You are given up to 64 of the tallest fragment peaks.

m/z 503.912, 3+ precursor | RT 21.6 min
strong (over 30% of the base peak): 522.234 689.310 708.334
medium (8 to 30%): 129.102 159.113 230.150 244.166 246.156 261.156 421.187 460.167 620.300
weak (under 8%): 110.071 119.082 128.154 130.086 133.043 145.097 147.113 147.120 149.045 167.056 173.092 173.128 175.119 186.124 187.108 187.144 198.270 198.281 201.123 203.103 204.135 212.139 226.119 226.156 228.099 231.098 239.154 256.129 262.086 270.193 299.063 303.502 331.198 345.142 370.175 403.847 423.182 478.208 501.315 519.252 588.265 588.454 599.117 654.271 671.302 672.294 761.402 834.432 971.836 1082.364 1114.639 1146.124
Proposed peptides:
  TKTENDISVTC(cam)GGK [99%]
Modifications: carbamidomethylation on C11 | Elemental formula: C60H104N18O25S | Bonds covered: 9 of 13 | Species: Schistosoma mansoni | Neutral mass: 1508.714 Da
Marked peaks: y7 (708.334) | b6 (689.310) | y5 (522.234) | y1-H2O (129.102) | y4 (421.187) | y3 (261.156) | int. TEND (460.167) | b2 (230.150) | y2-NH3 (187.108) | b6-H2O (671.302) | y1 (147.113) | int. TE (231.098) | y2 (204.135) | int. IS (201.123) | int. TE-CO (203.103) | y1-NH3 (130.086) | int. IS-CO (173.128) | int. TC(cam) (262.086) | b2-H2O (212.139) | int. TEN (345.142) | y2-H2O (186.124) | b3 (331.198) | imm(C(cam)) (133.043)

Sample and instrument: The origin of the sample is Schistosoma mansoni. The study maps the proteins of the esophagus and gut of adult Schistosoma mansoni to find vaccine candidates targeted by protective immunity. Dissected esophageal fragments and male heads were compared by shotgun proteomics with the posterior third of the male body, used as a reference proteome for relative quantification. Sample details: material: esophageal fragment; time: adult, 45 days after mouse infection. Digested with trypsin.